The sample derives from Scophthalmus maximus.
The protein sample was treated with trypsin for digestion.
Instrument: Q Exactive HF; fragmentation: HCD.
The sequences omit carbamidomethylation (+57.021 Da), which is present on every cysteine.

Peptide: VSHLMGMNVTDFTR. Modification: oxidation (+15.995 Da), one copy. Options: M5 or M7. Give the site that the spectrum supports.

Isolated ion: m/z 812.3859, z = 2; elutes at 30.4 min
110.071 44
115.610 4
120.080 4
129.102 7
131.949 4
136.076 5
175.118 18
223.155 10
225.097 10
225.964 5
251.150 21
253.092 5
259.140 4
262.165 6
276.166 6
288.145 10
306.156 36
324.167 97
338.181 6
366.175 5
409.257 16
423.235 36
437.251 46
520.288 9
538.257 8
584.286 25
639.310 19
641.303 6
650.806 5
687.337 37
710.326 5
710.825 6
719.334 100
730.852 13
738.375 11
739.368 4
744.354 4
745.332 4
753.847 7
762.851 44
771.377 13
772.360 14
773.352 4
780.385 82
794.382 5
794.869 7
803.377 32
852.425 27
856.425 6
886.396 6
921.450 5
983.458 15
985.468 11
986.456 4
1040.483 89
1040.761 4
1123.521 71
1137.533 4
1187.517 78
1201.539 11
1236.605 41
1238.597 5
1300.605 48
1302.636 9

Fits M5, not M7: b5 at 584.286, y8 at 983.458 and y9 at 1040.483. The modified site is M5, giving VSHLM[Oxidation]GMNVTDFTR.

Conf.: 99%
Identified fragments:
719.334  y12^2
324.167  b3
1040.483  y9
780.385  precursor-CH4SO^2
1187.517  y10
1123.521  y10-CH4SO
1300.605  y11
437.251  b4
110.071  imm(H)
762.851  y13^2
1236.605  y11-CH4SO
687.337  y12-CH4SO^2
306.156  b3-H2O
423.235  y3
803.377  precursor-H2O^2
852.425  y7
584.286  b5
251.150  internal HL
639.310  y5
175.118  y1
409.257  a4
983.458  y8
730.852  y13-CH4SO^2
1201.539  b11
738.375  y6
985.468  b9
223.155  internal HL-CO
225.097  internal SH
520.288  b5-CH4SO
538.257  y4
753.847  y13-H2O^2
710.825  y12-NH3^2
641.303  b6
886.396  b8
276.166  y2
338.181  internal SHL
650.806  y11^2
710.326  y12-H2O^2
120.080  imm(F)
259.140  y2-NH3
1137.533  b11-CH4SO